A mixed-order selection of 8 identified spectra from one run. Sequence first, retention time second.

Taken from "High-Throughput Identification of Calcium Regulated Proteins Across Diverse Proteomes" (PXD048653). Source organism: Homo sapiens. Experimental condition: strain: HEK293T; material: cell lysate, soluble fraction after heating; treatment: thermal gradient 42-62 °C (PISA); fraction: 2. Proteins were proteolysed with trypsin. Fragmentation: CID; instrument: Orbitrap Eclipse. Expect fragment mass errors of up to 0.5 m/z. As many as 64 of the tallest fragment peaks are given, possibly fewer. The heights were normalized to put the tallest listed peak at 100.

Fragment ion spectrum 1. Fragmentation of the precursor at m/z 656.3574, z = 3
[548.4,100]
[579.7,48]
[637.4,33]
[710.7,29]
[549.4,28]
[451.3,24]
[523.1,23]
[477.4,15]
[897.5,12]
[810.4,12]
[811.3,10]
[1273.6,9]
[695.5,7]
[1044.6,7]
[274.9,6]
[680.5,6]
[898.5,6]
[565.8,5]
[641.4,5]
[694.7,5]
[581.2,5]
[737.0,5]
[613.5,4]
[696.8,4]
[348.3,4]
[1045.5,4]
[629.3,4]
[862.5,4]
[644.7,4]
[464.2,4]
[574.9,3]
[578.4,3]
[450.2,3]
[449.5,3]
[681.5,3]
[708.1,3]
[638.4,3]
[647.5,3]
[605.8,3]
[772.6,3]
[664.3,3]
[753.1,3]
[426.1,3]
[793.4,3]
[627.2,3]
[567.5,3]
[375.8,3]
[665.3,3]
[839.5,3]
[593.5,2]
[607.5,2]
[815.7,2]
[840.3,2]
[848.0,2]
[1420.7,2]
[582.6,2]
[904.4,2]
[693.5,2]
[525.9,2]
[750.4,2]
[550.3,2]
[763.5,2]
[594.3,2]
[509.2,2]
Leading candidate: (+304.21)-EFVGC(+57.02)FIDFPK(+304.21)
Confidence in the match: very high
Fragment annotation:
- 348.3: y3++
- 451.3: y1
- 523.1: b6++
- 548.4: y2
- 549.4: y2 isotope
- 579.7: b7++
- 680.5: b3
- 681.5: b3 isotope
- 695.5: y3
- 710.7: b9++
- 793.4: y4-NH3
- 810.4: y4
- 897.5: b5
- 898.5: b5 isotope
- 1044.6: b6
- 1045.5: b6 isotope
Eluted at 155.8 min

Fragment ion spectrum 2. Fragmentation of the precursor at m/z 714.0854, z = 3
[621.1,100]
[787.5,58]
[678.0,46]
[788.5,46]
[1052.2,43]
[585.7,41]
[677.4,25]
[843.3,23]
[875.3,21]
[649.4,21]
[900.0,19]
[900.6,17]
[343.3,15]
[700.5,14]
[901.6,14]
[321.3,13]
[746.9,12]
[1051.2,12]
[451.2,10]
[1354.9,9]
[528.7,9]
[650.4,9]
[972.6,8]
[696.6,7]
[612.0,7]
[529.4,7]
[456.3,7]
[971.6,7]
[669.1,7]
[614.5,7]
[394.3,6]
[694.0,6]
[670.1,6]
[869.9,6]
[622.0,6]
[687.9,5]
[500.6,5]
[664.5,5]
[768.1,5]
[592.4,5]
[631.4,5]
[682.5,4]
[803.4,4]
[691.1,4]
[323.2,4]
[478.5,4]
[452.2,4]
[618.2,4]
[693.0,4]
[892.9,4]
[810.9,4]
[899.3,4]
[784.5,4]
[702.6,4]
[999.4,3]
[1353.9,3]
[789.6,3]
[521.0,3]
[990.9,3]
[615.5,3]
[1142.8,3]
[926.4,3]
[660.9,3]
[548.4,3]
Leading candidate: (+304.21)-TAATPGPVGLALPYAIPAR
Confidence in the match: very high
Fragment annotation:
- 343.3: y3
- 394.3: y7++
- 451.2: y8++ or b7++
- 456.3: y4
- 528.7: b9++
- 548.4: b3
- 585.7: b10++
- 621.1: y12++ or b11++
- 631.4: b4-H2O
- 649.4: b4
- 650.4: b4 isotope
- 677.4: b12++
- 746.9: y15++
- 787.5: y7
- 843.3: b15++
- 900.0: b16++
- 900.6: y8
- 971.6: y9
- 1353.9: b12
Eluted at 125.6 min

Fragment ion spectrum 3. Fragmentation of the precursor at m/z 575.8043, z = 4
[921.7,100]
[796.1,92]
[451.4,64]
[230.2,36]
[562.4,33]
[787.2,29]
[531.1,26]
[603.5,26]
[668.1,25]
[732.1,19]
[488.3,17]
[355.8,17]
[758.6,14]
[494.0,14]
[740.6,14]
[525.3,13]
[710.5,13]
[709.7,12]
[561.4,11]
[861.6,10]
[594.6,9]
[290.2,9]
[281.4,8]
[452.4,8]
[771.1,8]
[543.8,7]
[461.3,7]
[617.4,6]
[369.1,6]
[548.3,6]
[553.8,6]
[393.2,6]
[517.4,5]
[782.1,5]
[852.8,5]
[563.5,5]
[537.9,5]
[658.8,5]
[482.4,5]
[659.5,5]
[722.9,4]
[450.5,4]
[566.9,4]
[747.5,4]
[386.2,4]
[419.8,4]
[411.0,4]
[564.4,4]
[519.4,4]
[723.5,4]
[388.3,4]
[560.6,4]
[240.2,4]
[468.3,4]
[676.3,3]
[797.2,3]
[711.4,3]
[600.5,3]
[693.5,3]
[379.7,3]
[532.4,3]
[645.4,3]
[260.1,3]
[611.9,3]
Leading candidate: QEQVTAAVAHAVEQQMQK(+304.21)
Confidence in the match: very high
Fragment annotation:
- 230.2: a2
- 290.2: y2++
- 355.8: y3++
- 369.1: b3-NH3
- 386.2: b3
- 451.4: y1
- 452.4: y1 isotope
- 525.3: y11+++
- 553.8: b11++
- 561.4: y2-H2O
- 562.4: y2-NH3
- 563.5: y2-NH3 isotope
- 594.6: b12-H2O++
- 603.5: b12++
- 668.1: b13++
- 710.5: y3
- 732.1: b14++
- 787.2: y11++ or b15-H2O++
- 796.1: b15++
- 861.6: b16++
Eluted at 94.0 min

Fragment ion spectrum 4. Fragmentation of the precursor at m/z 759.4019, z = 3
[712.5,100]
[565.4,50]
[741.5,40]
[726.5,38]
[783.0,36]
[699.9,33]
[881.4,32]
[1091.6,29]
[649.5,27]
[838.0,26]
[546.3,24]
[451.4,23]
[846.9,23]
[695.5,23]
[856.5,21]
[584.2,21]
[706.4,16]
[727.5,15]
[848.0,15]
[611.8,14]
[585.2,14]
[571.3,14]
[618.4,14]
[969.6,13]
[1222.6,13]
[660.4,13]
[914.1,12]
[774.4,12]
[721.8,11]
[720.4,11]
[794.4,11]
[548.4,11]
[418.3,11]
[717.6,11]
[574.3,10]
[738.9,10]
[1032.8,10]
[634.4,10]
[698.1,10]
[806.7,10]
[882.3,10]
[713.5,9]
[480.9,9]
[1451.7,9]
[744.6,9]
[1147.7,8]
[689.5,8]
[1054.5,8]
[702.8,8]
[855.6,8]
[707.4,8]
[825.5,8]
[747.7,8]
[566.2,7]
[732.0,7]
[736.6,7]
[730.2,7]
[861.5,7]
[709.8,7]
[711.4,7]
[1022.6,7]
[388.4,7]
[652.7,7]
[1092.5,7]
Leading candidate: (+304.21)-LSEC(+57.02)SPLMNDIFNK(+304.21)
Confidence in the match: very high
Fragment annotation:
- 418.3: b1
- 451.4: y1
- 546.3: b7++
- 548.4: y2-NH3
- 565.4: y2
- 566.2: y2 isotope
- 611.8: b8++
- 634.4: b3
- 689.5: y9-H2O++
- 695.5: y3-NH3
- 712.5: y3
- 713.5: y3 isotope
- 726.5: b10++
- 783.0: b11++
- 794.4: b4
- 825.5: y4
- 856.5: b12++
- 881.4: b5
- 882.3: b5 isotope
- 1054.5: y6
- 1091.6: b7
- 1092.5: b7 isotope
- 1222.6: b8
- 1451.7: b10
Eluted at 147.2 min

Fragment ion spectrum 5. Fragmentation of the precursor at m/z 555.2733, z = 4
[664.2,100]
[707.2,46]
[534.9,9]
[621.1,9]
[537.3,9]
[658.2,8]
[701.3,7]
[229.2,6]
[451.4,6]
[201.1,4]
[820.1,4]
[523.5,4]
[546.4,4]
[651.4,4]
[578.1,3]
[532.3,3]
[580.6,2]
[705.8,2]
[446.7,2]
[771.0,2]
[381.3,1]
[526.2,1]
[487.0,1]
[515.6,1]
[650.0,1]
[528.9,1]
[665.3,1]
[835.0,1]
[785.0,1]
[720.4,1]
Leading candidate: VEEEEERC(+57.02)QHLQAEK(+304.21)
Confidence in the match: very high
Fragment annotation:
- 201.1: a2
- 229.2: b2
- 534.9: y10+++
- 578.1: y11+++
- 580.6: y2
- 621.1: y12+++
- 651.4: y3
- 664.2: b10++ or y13+++
- 707.2: y14+++
- 820.1: b13++
Eluted at 9.7 min

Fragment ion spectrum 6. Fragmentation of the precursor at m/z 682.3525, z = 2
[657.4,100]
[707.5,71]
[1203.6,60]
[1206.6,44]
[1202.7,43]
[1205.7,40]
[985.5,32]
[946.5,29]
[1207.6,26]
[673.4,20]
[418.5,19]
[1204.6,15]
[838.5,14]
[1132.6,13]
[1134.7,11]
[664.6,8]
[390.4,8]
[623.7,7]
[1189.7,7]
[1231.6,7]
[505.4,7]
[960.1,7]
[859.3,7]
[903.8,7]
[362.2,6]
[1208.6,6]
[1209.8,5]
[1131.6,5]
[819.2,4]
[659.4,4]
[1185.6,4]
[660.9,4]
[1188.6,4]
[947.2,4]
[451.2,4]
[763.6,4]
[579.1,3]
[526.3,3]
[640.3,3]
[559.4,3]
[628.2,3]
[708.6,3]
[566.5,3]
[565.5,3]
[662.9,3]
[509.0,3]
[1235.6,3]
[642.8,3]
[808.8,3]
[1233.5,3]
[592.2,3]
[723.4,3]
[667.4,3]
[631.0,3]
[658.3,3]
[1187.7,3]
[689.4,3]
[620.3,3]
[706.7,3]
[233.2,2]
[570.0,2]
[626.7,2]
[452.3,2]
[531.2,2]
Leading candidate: (+304.21)-ISSDMFFGR
Confidence in the match: very high
Fragment annotation:
- 362.2: y3-NH3
- 390.4: a1
- 418.5: b1
- 505.4: b2
- 526.3: y4
- 640.3: y5-NH3
- 657.4: y5
- 658.3: y5 isotope
- 673.4: precursor-H2O++
- 689.4: b4-H2O
- 707.5: b4
- 708.6: b4 isotope
- 838.5: b5
- 946.5: y8
- 985.5: b6
- 1132.6: b7
- 1189.7: b8
Eluted at 95.0 min

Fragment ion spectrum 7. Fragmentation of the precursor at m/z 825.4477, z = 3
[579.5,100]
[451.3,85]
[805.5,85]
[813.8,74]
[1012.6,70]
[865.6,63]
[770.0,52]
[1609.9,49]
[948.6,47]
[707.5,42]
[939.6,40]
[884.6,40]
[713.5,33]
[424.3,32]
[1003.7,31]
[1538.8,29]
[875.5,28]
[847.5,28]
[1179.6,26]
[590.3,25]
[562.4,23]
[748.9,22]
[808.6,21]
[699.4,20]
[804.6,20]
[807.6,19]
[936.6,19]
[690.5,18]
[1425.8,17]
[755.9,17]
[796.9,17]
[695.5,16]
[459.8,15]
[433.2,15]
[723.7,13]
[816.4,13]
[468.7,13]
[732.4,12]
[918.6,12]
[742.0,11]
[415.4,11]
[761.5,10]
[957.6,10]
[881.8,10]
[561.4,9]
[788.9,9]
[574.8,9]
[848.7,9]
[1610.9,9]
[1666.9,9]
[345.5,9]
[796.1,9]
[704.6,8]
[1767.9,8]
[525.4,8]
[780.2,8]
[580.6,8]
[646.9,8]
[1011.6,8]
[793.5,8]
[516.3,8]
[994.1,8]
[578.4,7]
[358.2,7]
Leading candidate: LVQENQWLREELAGTQQK(+304.21)
Confidence in the match: very high
Fragment annotation:
- 451.3: y1
- 516.3: y7-H2O++
- 525.4: y7++
- 561.4: y2-H2O
- 562.4: y2-NH3
- 579.5: y2
- 580.6: y2 isotope
- 690.5: y3-NH3
- 704.6: b11-H2O++
- 707.5: y3
- 713.5: b11++
- 723.7: y10-H2O++
- 732.4: y10++
- 770.0: b12++
- 780.2: y11-H2O++
- 788.9: y11++
- 805.5: b13++
- 808.6: y4
- 847.5: y5-H2O
- 848.7: y5-H2O isotope
- 865.6: y5
- 884.6: b15++
- 918.6: y6-H2O
- 936.6: y6
- 939.6: b16-H2O++
- 948.6: b16++
- 994.1: y14-H2O++
- 1011.6: b8
- 1012.6: b17++
- 1425.8: b11
- 1538.8: b12
- 1609.9: b13
- 1610.9: b13 isotope
- 1666.9: b14
- 1767.9: b15
Eluted at 83.9 min

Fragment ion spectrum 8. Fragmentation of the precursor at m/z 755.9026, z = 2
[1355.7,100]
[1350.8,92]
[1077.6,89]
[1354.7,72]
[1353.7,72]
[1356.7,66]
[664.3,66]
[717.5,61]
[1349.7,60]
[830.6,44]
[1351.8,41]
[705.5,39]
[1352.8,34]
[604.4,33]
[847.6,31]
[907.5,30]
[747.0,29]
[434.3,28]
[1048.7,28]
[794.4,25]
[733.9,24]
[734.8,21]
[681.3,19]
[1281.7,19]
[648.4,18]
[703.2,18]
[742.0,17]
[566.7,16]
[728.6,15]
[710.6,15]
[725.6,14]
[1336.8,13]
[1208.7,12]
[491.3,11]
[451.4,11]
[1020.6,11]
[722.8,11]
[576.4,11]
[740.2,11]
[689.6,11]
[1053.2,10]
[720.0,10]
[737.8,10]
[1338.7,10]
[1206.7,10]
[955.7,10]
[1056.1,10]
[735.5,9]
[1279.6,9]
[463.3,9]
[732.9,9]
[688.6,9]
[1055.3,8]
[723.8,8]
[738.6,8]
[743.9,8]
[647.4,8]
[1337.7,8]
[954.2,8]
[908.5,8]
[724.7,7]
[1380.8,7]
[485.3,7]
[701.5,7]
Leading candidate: (+304.21)-EGLLLW(+31.99)C(+57.02)QR
Confidence in the match: high
Fragment annotation:
- 434.3: b1
- 463.3: y3
- 491.3: b2
- 576.4: a3
- 604.4: b3
- 664.3: y4-NH3
- 681.3: y4
- 717.5: b4
- 747.0: precursor-H2O++
- 794.4: y5
- 830.6: b5
- 907.5: y6
- 908.5: y6 isotope
- 1020.6: y7
- 1048.7: b6
- 1077.6: y8
- 1208.7: b7
- 1336.8: b8
- 1337.7: b8 isotope
Eluted at 82.1 min